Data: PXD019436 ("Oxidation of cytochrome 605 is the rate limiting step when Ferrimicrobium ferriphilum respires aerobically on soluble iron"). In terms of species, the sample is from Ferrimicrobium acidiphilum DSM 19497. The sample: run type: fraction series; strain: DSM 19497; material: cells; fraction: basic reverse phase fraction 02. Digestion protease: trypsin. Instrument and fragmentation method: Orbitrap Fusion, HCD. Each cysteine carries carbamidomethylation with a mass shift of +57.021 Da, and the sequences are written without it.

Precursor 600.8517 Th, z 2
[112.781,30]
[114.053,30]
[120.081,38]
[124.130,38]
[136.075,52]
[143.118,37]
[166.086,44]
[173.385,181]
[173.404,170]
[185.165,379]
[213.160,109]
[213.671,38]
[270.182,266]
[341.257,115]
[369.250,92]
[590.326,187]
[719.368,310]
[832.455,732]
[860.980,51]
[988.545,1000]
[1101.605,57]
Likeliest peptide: VIGVLESIQSR
Reliability: 99%
Elemental formula: C52H93N15O17; Monoisotopic mass: 1199.6874 Da; Precursor mass error: +1.2 ppm; Matched intensity: 81%; Bonds covered: 5 of 10; Taxon: Ferrimicrobium acidiphilum; Observed mass: 1199.689 Da; Order not fixed by the main ion series: V1-I2, S7-R11
Assignments: 185.165 a2+, 213.160 b2+, 270.182 b3+, 341.257 a4+, 369.250 b4+, 590.326 y5+, 719.368 y6+, 832.455 y7+, 988.545 y9+